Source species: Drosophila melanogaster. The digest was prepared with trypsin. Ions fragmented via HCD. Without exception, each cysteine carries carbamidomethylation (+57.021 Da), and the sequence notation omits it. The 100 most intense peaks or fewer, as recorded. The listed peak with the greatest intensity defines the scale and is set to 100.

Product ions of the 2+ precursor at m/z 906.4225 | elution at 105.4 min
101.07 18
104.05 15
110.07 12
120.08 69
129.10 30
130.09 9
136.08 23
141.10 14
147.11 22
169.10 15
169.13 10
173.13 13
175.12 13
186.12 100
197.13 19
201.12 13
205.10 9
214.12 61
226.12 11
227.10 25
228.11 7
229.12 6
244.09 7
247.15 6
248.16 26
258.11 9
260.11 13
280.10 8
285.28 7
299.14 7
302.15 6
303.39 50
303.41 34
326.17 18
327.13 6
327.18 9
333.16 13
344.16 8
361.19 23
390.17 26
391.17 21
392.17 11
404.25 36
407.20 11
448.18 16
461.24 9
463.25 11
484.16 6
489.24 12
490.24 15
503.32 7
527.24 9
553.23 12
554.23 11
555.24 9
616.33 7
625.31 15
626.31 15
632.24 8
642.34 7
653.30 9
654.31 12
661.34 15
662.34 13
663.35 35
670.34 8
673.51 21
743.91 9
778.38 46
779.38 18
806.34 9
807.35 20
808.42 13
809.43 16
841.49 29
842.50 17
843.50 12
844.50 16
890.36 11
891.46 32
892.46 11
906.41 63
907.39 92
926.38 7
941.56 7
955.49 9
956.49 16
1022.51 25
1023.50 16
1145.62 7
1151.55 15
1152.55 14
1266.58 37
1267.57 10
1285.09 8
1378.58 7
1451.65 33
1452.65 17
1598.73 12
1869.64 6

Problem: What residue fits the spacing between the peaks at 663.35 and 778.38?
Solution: Between the peaks lies a gap of 115.03, matching aspartate (D), for which the residue mass is 115.03.

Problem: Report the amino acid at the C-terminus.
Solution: Lysine, i.e. K.

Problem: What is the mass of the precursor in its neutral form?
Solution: From (m/z − 1.00728) × 2 we get 1810.830 Da.

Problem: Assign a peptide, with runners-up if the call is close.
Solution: NVFGQDEMIDCVGVTK
Probability: 0.99

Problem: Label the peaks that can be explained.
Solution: immonium Q (101.07), immonium M (104.05), immonium F (120.08), y1-H2O (129.10), y1-NH3 (130.09), y1 (147.11), internal VT-CO (173.13), a2 (186.12), internal VT (201.12), internal FG (205.10), b2 (214.12), internal ID (229.12), internal QD (244.09), internal VF (247.15), y2 (248.16), internal CV (260.11), internal FGQ (333.16), b3-NH3 (344.16), b3 (361.19), y4 (404.25), internal FGQD (448.18), y5 (503.32), y6 (663.35), y7 (778.38), y7 iso1 (779.38), y8 (891.46), y9 (1022.51), y10 (1151.55), y10 iso1 (1152.55), y11 (1266.58), y13 (1451.65), y13 iso1 (1452.65), y14 (1598.73)

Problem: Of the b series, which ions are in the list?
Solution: b2 and b3.

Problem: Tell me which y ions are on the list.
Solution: y1, y2, y4, y5, y6, y7, y8, y9, y10, y11, y13 and y14.

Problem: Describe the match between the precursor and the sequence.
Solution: From the calculated m/z, 906.4188, an error of +4.1 ppm follows.